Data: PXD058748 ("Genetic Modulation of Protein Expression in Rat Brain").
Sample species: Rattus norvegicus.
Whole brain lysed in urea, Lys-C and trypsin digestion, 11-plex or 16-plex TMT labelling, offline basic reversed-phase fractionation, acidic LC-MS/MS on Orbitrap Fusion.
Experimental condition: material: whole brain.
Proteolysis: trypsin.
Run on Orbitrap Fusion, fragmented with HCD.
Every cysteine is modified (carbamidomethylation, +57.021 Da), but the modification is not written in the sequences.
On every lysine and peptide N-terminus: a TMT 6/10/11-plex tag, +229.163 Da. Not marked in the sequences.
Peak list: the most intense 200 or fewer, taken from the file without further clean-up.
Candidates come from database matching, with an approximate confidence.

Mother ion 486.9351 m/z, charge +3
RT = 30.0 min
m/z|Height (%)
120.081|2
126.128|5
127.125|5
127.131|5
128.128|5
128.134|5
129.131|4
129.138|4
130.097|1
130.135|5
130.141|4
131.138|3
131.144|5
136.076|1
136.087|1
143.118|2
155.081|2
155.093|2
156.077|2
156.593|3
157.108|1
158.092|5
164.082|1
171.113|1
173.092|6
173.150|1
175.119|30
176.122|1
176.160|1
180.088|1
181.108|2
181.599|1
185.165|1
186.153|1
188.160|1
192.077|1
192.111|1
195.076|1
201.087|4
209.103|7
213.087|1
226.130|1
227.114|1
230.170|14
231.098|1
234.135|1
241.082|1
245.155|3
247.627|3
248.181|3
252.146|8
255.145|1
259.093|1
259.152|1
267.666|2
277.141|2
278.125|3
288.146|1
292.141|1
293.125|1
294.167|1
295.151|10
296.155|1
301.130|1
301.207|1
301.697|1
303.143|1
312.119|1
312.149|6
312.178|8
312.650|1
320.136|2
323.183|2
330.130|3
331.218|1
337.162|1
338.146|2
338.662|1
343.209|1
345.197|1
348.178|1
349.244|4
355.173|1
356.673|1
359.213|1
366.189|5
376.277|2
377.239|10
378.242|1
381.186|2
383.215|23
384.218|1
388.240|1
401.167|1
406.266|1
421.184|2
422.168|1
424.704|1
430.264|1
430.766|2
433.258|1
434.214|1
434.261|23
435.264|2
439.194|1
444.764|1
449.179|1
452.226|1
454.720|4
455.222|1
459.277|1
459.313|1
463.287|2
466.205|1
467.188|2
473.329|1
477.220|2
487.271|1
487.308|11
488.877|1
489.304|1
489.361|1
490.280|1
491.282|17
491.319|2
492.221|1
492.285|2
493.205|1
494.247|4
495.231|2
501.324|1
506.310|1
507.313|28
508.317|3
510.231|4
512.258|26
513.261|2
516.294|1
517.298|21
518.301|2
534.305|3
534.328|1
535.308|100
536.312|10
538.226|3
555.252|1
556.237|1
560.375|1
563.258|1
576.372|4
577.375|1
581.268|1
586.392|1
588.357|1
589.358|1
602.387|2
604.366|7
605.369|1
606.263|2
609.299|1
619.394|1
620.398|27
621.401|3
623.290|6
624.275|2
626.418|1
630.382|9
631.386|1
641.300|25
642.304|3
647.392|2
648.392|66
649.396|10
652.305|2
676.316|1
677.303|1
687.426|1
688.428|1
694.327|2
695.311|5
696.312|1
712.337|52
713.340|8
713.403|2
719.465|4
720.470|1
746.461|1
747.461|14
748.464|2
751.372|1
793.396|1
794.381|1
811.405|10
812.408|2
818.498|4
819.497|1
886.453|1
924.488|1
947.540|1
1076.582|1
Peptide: FGTLVAEEAHR (99%)
Modifications: only the fixed ones
Molecular formula: C62[13C]4H104N17[15N]O19
Calculated mass: 1457.7830 Da
Precursor error: +0.3 ppm
Matched intensity: 80%
Bond coverage: 10 of 10
Taxon: Rattus norvegicus
Precursor neutral mass: 1457.783 Da
Order not shown by the fragments: none
Interpreted peaks:
120.081	immonium F
126.128	reporter
127.125	reporter
127.131	reporter
128.128	reporter
128.134	reporter
129.131	reporter
129.138	reporter
130.135	reporter
130.141	reporter
131.138	reporter
131.144	reporter
143.118	int(VA-CO)
156.593	y2++
157.108	y1-H2O
158.092	y1-NH3
171.113	int(VA)
173.092	int(AE-CO)
175.119	y1
176.122	y1 isotope
181.108	int(AH-CO)
192.111	y3++
201.087	int(AE)
209.103	int(AH)
230.170	intact tag
231.098	int(EE-CO)
241.082	int(EE-H2O)
247.627	y4-H2O++
259.093	int(EE)
294.167	y2-H2O
295.151	y2-NH3
296.155	y2-NH3 isotope
312.119	int(AEE-H2O)
312.149	y5-H2O++
312.178	y2
312.650	y5-H2O++ isotope
320.136	int(EAH-H2O)
330.130	int(AEE)
338.146	int(EAH)
349.244	a1
356.673	y6++
366.189	y3-NH3
377.239	b1
378.242	b1 isotope
383.215	y3
384.218	y3 isotope
401.167	int(AEEA)
406.266	a2
434.261	b2
435.264	b2 isotope
467.188	int(EEAH)
494.247	y4-H2O
495.231	y4-NH3
507.313	a3
508.317	a3 isotope
512.258	y4
513.261	y4 isotope
517.298	b3-H2O
518.301	b3-H2O isotope
535.308	b3
536.312	b3 isotope
620.398	a4
621.401	a4 isotope
623.290	y5-H2O
624.275	y5-NH3
630.382	b4-H2O
631.386	b4-H2O isotope
641.300	y5
642.304	y5 isotope
648.392	b4
649.396	b4 isotope
694.327	y6-H2O
695.311	y6-NH3
696.312	y6-NH3 isotope
712.337	y6
713.340	y6 isotope
719.465	a5
720.470	a5 isotope
747.461	b5
748.464	b5 isotope
793.396	y7-H2O
794.381	y7-NH3
811.405	y7
812.408	y7 isotope
818.498	b6
819.497	b6 isotope
924.488	y8
947.540	b7
1076.582	b8